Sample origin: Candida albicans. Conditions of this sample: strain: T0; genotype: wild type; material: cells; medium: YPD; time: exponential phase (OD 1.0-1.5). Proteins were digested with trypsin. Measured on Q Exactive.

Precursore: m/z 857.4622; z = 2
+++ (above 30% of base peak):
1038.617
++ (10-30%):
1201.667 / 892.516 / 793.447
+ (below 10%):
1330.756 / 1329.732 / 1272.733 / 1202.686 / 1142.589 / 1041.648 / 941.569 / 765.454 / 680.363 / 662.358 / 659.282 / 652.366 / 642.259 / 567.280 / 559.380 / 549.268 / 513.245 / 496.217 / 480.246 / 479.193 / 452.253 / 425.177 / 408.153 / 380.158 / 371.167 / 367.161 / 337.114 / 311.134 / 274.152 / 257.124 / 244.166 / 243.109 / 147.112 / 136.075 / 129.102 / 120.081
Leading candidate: AANQGAYPPD[+57.0215]LSLIVK (medium, 70%) or anything else (very low, 30%)
Neutral mass: 1712.910 Da
Matched peaks:
- 129.102: y1-H2O
- 136.075: imm. Y
- 147.112: y1
- 243.109: NQ internal
- 257.124: b3
- 367.161: PPD[+57.0215] internal
- 371.167: ANQG internal
- 425.177: b5-NH3
- 480.246: PPD[+57.0215]L internal
- 496.217: b6-NH3
- 513.245: b6
- 559.380: y5
- 567.280: PPD[+57.0215]LS internal
- 659.282: b7-NH3
- 680.363: PPD[+57.0215]LSL internal
- 941.569: y8
- 1038.617: y9
- 1201.667: y10
- 1272.733: y11
- 1329.732: y12